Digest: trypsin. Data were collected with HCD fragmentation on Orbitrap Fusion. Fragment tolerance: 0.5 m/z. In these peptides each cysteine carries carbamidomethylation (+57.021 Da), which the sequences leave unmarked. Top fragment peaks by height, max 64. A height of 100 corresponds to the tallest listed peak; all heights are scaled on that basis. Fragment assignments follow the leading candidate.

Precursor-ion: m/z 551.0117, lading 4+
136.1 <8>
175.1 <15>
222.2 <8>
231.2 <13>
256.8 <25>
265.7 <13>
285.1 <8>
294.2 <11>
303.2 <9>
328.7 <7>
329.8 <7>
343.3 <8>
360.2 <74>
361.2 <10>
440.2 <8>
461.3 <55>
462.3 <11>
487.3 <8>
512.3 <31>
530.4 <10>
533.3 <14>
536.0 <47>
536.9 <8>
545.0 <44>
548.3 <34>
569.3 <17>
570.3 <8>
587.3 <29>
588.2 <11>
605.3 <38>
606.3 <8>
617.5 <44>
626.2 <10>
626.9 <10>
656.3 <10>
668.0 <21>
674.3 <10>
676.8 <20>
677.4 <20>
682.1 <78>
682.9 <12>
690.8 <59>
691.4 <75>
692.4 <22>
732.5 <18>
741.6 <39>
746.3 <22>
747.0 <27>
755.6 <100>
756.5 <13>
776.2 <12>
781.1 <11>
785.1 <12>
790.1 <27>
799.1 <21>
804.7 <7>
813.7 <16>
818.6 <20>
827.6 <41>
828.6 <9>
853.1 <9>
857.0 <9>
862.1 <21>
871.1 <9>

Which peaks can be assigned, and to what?
| m/z | ion |
|---|---|
| 175.1 | y1 |
| 360.2 | y3 |
| 461.3 | y4 |
| 231.2 | y4^2 |
| 548.3 | y5 |
| 692.4 | y7 |
| 487.3 | b8^2 |
| 545.0 | b9^2 |
| 690.8 | b11^2 |
| 755.6 | b12^2 |
| 827.6 | b14^2 |
| 871.1 | b15^2 |
| 674.3 | y7-18 |
| 440.2 | b4-18 |
| 536.0 | b9-18^2 |
| 617.5 | b10-18^2 |
| 682.1 | b11-18^2 |
| 746.3 | b12-18^2 |
| 862.1 | b15-18^2 |
| 533.3 | y14^3 or b13^3 |
| 587.3 | b5-18 or y6-18 |
| 605.3 | y6 or b5 |
| 790.1 | b13-18^2 or y14-18^2 |
| 799.1 | y14^2 or b13^2 |
| 136.1 | imm Y |
| 361.2 | y3 M+1 |
| 462.3 | y4 M+1 |

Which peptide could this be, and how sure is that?
  EGDRFVLRDYEESGSTGQR, 0.99

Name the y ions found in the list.
y1, y3, y4, y5 and y7.

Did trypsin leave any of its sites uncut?
2 (after R4 and R8).

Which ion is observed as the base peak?
m/z: 755.6 | Ion: b12^2 | Description: the first 12 residues (EGDRFVLRDYEE), charge 2+

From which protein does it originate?
2-isopropylmalate synthase (leuA, A0ABU5LSE4, Sphingomonas sanguinis), residues 440 to 458.